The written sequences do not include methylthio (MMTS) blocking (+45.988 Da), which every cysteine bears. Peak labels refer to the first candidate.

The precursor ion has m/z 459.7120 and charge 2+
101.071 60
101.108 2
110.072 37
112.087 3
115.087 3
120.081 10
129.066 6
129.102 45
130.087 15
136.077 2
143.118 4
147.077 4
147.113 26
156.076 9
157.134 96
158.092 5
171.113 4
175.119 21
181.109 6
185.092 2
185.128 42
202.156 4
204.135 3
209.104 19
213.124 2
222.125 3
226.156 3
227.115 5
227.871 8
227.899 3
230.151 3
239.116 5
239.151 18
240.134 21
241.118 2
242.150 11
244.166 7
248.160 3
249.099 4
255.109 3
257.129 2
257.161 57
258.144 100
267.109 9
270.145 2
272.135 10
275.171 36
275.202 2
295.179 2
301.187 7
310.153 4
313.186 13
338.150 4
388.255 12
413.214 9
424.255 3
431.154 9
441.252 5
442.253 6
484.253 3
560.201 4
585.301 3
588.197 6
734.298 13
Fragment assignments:
| m/z | ion |
|---|---|
| 147.113 | y1 +K |
| 413.214 | y3 +HE |
| 484.253 | y4 +A |
| 585.301 | y5 +T |
| 734.298 | y6 +C |
| 185.128 | b2 +AL |
| 129.102 | y1-H2O |
| 130.087 | y1-NH3 |
| 258.144 | y2-H2O |
| 157.134 | a2 |
| 181.109 | int. AH-CO |
| 209.104 | int. AH |
| 239.116 | int. HE-CO |
| 249.099 | int. HE-H2O |
| 267.109 | int. HE |
| 310.153 | int. TAH |
| 101.108 | imm K |
| 110.072 | imm H |
Suggested sequence: ALCTAHEK, 0.95
Mods: only the fixed ones
Theoretical neutral mass: 917.4099 Da
Precursor error: -0.5 ppm
Matched intensity: 51%
Species: Homo sapiens
Order not shown by the fragments: A1-L2, H6-E7

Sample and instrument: The sample analysed here came from Homo sapiens. Experimental condition: strain: HEK293T; material: whole-cell lysate; extract: none (whole-cell digest); pool: Control-PEROXO and HA-PEROXO cells combined, high pH fractionated. The proteins were cleaved with trypsin. Which instrument? Q Exactive HF-X.